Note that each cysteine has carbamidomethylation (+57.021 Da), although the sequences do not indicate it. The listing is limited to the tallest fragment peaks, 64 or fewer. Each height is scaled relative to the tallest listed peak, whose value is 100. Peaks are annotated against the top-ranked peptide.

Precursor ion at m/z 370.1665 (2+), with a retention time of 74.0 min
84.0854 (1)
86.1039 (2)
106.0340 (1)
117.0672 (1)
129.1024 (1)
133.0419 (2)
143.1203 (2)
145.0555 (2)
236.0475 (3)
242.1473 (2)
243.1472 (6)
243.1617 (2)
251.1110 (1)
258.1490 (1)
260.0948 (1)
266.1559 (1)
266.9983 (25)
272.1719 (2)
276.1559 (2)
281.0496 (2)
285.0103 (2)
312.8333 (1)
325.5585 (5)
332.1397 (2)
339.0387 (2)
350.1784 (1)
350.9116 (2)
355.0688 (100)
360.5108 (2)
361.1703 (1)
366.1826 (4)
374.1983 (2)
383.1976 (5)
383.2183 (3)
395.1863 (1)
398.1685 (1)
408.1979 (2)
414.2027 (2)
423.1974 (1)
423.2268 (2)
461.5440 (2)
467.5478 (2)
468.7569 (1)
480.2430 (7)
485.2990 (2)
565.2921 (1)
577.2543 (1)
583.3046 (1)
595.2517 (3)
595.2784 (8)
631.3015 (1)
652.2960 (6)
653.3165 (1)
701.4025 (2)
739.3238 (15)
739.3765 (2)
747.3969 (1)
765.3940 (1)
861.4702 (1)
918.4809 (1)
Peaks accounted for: 276.1559 -> y2+; 423.2268 -> y3+; 480.2430 -> y4+; 595.2784 -> y5+; 652.2960 -> y6+; 129.1024 -> y1-H2O+; 258.1490 -> y2-H2O+; 577.2543 -> y5-H2O+; 117.0672 -> a2+; 739.3238 -> prec+
Proposed peptides:
1. SGDGFEK 90%
Elemental formula: C31H46N8O13 | Monoisotopic mass: 738.3184 Da | Intensity explained: 17% | Cleavages seen: 5 of 6 | From protein: RNA polymerase sigma factor RpoD (rpoD, P55993) | Taxon: Helicobacter pylori | Neutral mass: 738.318 Da | Stretches of unproven order: E6-K7

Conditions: Recorded for this sample: organism: Helicobacter pylori. Proteins were cut into peptides with trypsin.